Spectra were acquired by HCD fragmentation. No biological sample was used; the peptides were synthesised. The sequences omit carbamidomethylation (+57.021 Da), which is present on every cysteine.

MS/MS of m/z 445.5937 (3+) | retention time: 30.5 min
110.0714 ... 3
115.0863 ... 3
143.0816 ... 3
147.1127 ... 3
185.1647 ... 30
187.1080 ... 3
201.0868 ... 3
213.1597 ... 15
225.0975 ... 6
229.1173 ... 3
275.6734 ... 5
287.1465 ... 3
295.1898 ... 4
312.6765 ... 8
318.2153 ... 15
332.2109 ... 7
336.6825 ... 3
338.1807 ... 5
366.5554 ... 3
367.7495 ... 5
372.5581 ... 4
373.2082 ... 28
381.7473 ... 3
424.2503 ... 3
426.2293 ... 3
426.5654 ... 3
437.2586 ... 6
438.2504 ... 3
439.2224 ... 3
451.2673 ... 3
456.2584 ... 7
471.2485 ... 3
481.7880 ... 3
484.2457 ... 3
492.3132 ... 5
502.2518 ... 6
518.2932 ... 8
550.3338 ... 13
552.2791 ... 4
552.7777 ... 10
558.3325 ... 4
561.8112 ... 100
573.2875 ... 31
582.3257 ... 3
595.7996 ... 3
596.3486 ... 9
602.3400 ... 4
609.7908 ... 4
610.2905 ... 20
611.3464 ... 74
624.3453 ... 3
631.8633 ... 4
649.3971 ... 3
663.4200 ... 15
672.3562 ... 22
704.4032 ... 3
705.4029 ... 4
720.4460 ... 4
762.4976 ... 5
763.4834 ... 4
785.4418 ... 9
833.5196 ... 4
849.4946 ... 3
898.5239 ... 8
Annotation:
110.0714,Imm-H
147.1127,y1
185.1647,a2
187.1080,y3^2
201.0868,int(AE)
213.1597,b2
225.0975,int(SH)
275.6734,b5^2
287.1465,y5^2
332.2109,b6^2
336.6825,y6^2
338.1807,int(SHL)
373.2082,y3
381.7473,b7^2
451.2673,int(SHLL)
481.7880,b9^2
484.2457,y4-H2O
502.2518,y4
518.2932,y9^2
550.3338,b5
561.8112,y10^2
573.2875,y5
602.3400,y11-H2O^2
611.3464,y11^2
663.4200,b6
672.3562,y6
785.4418,y7
833.5196,b8
898.5239,y8
Suggested sequence: IVSHLLVAEPEK
Probability correct: 0.99
PTMs: none | Error: -1.0 ppm | Cleavages seen: 10 of 11 | Neutral mass: 1333.759 Da